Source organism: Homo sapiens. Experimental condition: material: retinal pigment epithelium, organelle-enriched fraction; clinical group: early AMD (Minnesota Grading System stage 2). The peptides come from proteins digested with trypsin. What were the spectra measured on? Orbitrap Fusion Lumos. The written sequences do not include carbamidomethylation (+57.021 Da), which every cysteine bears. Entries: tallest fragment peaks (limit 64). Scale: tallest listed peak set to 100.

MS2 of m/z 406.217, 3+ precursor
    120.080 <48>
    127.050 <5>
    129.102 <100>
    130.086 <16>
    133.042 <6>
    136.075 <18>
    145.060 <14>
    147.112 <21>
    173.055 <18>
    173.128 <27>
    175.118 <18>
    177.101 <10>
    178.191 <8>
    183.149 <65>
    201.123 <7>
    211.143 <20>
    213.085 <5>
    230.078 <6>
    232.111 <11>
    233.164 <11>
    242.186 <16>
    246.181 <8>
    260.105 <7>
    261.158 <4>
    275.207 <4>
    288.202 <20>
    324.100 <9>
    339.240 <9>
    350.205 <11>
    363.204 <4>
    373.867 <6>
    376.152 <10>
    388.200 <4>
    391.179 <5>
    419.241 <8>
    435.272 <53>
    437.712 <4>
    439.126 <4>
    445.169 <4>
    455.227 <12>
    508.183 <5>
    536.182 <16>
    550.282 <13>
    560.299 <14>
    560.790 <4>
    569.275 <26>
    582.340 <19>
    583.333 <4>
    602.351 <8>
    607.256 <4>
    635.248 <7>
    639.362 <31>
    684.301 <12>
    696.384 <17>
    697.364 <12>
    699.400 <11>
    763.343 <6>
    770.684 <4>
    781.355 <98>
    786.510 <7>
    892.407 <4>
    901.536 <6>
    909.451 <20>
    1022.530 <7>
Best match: PPLKPDYCVK (very high)
PTMs: only the fixed ones
Theoretical neutral mass: 1215.6322 Da
From protein: Retinol dehydrogenase 10 (RDH10, Q8IZV5)
Neutral mass: 1215.629 Da
Termini: one end was not made by the enzyme
Order taken from the database: Y7-C8
Peaks accounted for:
- 129.102: y1-H2O
- 781.355: y6
- 569.275: y4
- 147.112: y1
- 909.451: y7
- 136.075: imm. Y
- 130.086: y1-NH3
- 536.182: internal PDYC
- 560.299: y9^2
- 684.301: y5
- 455.227: y7^2
- 177.101: b2-H2O
- 376.152: internal PDY
- 339.240: internal PLK
- 246.181: y2
- 635.248: internal PDYCV
- 1022.530: y8
- 133.042: imm. C(cam)
- 373.867: y9^3
- 763.343: y6-H2O
- 391.179: y6^2
- 439.126: internal DYC
- 388.200: y3-H2O